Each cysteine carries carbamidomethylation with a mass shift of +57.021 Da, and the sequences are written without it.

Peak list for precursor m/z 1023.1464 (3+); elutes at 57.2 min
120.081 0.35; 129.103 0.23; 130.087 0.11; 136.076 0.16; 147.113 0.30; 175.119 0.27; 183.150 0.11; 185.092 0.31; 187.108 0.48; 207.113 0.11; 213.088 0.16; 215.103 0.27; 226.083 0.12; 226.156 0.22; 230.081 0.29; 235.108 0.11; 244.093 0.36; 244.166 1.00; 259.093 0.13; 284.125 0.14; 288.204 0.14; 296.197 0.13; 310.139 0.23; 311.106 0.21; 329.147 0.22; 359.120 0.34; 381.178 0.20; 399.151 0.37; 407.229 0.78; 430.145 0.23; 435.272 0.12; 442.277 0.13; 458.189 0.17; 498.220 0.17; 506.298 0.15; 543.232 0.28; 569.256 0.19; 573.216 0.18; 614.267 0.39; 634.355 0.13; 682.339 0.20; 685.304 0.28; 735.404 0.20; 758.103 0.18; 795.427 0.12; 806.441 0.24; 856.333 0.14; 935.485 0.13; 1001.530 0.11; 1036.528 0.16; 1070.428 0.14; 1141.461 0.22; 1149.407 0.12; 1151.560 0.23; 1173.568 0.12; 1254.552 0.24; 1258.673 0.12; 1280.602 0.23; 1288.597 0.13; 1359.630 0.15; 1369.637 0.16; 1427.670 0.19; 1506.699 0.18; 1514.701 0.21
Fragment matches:
147.11 → y1+
244.17 → y2+
407.23 → y3+
506.30 → y4+
634.36 → y5+
735.40 → y6+
806.44 → y7+
935.49 → y8+
1036.53 → y9+
1151.56 → y10+
1280.60 → y11+
1427.67 → y12+
1514.70 → y13+
215.10 → b2+
329.15 → b3+
458.19 → b4+
573.22 → b5+
856.33 → b8+
1070.43 → b10+
1141.46 → b11+
1254.55 → b12+
129.10 → y1-H2O+
130.09 → y1-NH3+
226.16 → y2-H2O+
187.11 → a2+
185.09 → internal DP-CO
207.11 → internal SF-CO
213.09 → internal DP
226.08 → internal NE-H2O
235.11 → internal SF
244.09 → internal NE
284.13 → internal PGE
359.12 → internal NED
399.15 → internal EDPG
498.22 → internal PGEDV
569.26 → internal PGEDVA
120.08 → F immonium
136.08 → Y immonium
Sequence: DVNEDPGEDVALLSVSFEDTEATQVYPK
Confidence: 99%
Precursor error: -0.6 ppm
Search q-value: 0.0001
Neutral mass: 3066.417 Da
Residues whose order the peaks leave open: D1-V2, P6-E8, D9-V10, L13-V15

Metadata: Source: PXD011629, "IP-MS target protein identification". Sample conditions: material: SDS-PAGE gel band of immunoprecipitate; treatment: immunoprecipitation with monoclonal antibody; extract: antibody pull-down, in-gel digest. Proteins were subjected to digestion with trypsin. Method used for fragmentation: HCD.